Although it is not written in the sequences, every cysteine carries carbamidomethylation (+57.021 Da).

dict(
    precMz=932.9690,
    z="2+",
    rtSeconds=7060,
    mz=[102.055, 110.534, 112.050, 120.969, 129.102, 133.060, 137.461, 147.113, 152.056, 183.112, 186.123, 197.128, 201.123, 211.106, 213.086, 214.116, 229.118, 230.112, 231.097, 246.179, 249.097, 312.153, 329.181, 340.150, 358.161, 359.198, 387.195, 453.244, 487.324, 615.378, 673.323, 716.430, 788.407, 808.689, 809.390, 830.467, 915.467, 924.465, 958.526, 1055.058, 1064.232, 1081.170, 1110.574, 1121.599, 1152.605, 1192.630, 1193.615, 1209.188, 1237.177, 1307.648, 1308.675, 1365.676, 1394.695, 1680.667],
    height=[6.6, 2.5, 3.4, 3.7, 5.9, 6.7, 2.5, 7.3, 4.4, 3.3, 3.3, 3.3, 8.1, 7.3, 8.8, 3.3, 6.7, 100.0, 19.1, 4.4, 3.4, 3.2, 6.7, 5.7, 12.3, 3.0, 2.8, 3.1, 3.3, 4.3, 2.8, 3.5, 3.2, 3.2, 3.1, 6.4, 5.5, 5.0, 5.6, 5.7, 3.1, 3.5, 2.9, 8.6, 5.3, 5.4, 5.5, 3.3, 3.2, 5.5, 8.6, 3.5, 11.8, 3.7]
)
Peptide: EVELSDAYQNTGAQLVK
P(correct): 0.99
Modified residues: none
Molecular formula: C80H129N21O30
Precursor error: +1.1 ppm
Intensity explained: 59%
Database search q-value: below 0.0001
Fragment ions: 102.055 = a(1), 129.102 = y(1)-H2O, 147.113 = y(1), 201.123 = a(2), 211.106 = b(2)-H2O, 229.118 = b(2), 230.112 = internal-TGA, 246.179 = y(2), 340.150 = b(3)-H2O, 358.161 = b(3), 487.324 = y(4), 615.378 = y(6), 716.430 = y(7), 830.467 = y(8), 924.465 = p-NH3²⁺, 958.526 = y(9), 1121.599 = y(10), 1192.630 = y(11), 1307.648 = y(12), 1394.695 = y(13)

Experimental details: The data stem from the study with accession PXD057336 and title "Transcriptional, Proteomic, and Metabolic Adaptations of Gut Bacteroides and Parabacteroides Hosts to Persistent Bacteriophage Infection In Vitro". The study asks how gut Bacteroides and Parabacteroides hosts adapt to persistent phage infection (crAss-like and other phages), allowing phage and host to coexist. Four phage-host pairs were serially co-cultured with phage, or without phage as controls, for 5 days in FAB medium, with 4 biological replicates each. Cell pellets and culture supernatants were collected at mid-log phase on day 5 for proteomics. Cleavage enzyme: trypsin. MS instrument: Orbitrap Exploris 480 | fragmentation: HCD.